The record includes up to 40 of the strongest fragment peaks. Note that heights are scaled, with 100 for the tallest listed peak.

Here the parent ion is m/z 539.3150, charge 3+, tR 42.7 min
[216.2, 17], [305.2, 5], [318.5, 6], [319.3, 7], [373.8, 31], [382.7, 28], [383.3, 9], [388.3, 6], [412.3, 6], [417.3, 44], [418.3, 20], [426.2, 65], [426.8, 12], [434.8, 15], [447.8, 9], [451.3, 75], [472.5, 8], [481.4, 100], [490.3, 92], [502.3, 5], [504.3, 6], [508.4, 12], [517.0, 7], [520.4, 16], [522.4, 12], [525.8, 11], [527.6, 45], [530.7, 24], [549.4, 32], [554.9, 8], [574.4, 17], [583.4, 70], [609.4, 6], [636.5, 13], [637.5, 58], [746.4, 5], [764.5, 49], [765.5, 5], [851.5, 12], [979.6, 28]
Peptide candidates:
1. (tmtpro)-IMSQSQVSK(tmtpro) | 0.99
PTMs: a TMTpro tag on the N-terminus and a TMTpro tag on K9 | Monoisotopic mass: 1614.9260 Da | Explained intensity: 77% | Backbone bonds with an ion: 6 of 8 | Protein: Double-strand break repair protein MRE11 (MRE11, P49959) | Residues: 674-682 | Protein's organism: Homo sapiens | Measured neutral mass: 1614.923 Da
Explained peaks:
m/z 481.4: b6-18^2+
m/z 490.3: b6^2+
m/z 451.3: y1
m/z 583.4: b8^2+
m/z 426.2: b5^2+
m/z 637.5: y3
m/z 764.5: b4
m/z 417.3: b5-18^2+
m/z 549.4: b2
m/z 373.8: b4-18^2+
m/z 382.7: b4^2+
m/z 979.6: b6
m/z 574.4: b8-18^2+
m/z 520.4: y2-18
m/z 636.5: b3
m/z 426.8: y5^2+
m/z 851.5: b5
m/z 383.3: y4^2+
m/z 319.3: y3^2+
m/z 746.4: b4-18

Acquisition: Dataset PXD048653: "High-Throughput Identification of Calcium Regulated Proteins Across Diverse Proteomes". Material from Homo sapiens was analysed. Experimental condition: strain: HEK293T; material: cell lysate, soluble fraction after heating; treatment: thermal gradient 42-62 °C (PISA); fraction: 2. The digesting enzyme was trypsin. Acquired on Orbitrap Eclipse with CID. Fragments were measured at unit resolution, so match them within 0.5 m/z.